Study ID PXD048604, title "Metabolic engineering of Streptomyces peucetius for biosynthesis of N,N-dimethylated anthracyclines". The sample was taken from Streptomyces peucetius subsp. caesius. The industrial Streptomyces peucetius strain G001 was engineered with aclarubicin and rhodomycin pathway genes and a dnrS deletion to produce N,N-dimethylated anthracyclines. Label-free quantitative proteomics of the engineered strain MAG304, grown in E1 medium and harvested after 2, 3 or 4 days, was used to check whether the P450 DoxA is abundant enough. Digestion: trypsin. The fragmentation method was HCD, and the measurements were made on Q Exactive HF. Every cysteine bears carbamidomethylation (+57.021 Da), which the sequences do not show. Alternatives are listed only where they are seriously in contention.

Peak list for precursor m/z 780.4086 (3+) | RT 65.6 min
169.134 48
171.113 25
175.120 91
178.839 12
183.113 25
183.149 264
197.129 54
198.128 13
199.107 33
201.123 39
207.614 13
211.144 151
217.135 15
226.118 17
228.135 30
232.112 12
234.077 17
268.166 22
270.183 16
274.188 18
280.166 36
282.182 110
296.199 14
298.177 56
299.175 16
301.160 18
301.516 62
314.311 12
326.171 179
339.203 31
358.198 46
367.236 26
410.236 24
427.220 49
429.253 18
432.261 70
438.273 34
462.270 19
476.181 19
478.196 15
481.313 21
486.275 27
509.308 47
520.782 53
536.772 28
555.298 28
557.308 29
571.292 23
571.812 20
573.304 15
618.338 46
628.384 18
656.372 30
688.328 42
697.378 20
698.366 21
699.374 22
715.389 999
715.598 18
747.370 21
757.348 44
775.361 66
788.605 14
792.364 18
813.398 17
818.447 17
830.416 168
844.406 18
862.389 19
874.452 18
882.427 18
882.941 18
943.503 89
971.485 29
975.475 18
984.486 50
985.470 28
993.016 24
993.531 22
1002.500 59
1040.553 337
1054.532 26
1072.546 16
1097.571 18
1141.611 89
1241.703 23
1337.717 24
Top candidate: AGVPLAFGSDSPVTPLDPWGTVR [very high]
Precursor mass error: +3.5 ppm
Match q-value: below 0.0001
Organism: Streptomyces peucetius
Order taken from the database: A1-V3, P4-L5, G8-S11, P12-V13, G20-T21
Explained peaks:
175.120,y1 +R
274.188,y2 +V
432.261,y4 +GT
618.338,y5 +W
715.389,y6 +P
358.198,y6++
830.416,y7 +D
943.503,y8 +L
1040.553,y9 +P
520.782,y9++
1141.611,y10 +T
1337.717,y12 +PV
228.135,b3 +AGV
438.273,b5 +PL
509.308,b6 +A
656.372,b7 +F
1002.500,b11
301.160,y5-NH3++
697.378,y6-H2O
698.366,y6-NH3
813.398,y7-NH3
1097.571,y21-NH3++
984.486,b11-H2O
481.313,a6
628.384,a7
169.134,internal-VP-CO
171.113,internal-TP-CO
183.113,internal-VT-H2O
183.149,internal-PL-CO
197.129,internal-VP
199.107,internal-TP
201.123,internal-VT
211.144,internal-PL
280.166,internal-PVT-H2O
282.182,internal-PLA
298.177,internal-PVT
326.171,internal-PLD
367.236,internal-GVPL
427.220,internal-TPLD
429.253,internal-PLAF
486.275,internal-PLAFG
573.304,internal-PLAFGS